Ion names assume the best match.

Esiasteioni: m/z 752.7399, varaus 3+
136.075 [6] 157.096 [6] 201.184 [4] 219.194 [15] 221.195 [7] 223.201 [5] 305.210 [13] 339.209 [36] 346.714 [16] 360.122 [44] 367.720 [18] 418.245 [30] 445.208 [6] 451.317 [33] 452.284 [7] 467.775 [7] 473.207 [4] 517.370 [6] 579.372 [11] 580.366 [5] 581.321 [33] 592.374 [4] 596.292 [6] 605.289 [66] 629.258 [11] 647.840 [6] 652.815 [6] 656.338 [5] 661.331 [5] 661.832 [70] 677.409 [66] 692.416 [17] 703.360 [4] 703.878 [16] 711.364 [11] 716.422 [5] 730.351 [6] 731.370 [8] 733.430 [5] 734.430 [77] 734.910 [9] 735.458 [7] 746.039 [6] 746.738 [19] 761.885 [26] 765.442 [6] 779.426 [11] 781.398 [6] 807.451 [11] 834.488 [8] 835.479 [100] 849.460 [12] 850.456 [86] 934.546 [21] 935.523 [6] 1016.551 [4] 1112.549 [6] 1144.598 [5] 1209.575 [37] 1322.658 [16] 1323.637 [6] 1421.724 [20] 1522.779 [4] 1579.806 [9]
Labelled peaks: 305.210 is tag ion; 339.209 is y3++; 360.122 is int PM[Oxidation]N[Deamidated]; 367.720 is y4++; 418.245 is y5++; 451.317 is y1; 452.284 is b1; 467.775 is y6++; 473.207 is int PM[Oxidation]N[Deamidated]L; 580.366 is y2; 581.321 is b2; 629.258 is int PTAPM[Oxidation]N[Deamidated]; 677.409 is y3; 703.878 is y10++; 716.422 is y4-H2O; 734.430 is y4; 746.738 is parent-H2O+++; 779.426 is b4; 781.398 is y12-NH3++; 835.479 is y5; 850.456 is b5; 934.546 is y6; 1209.575 is b8; 1322.658 is b9; 1421.724 is b10; 1522.779 is b11; 1579.806 is b12
Likeliest peptide: [iTRAQ8plex]-FEPTAPM[Oxidation]N[Deamidated]LVTGPEK[iTRAQ8plex] 90% / [iTRAQ8plex]-FEPTAP[Oxidation]MN[Deamidated]LVTGPEK[iTRAQ8plex] 5%
Modified residues: an iTRAQ 8-plex tag on the N-terminus, oxidation on M7, deamidation on N8 and an iTRAQ 8-plex tag on K15
Error: +0.4 ppm
Matched intensity: 64%
Backbone bonds with an ion: 11 of 14
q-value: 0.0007
Taxon: Phaeodactylum tricornutum
Measured neutral mass: 2255.198 Da
Order taken from the database: P3-T4, P6-N8

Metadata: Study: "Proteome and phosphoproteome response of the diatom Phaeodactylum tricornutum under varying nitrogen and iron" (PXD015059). The origin of the sample is Phaeodactylum tricornutum. Protein cleavage by trypsin. The mass spectrometer used for acquisition was LTQ Orbitrap Velos.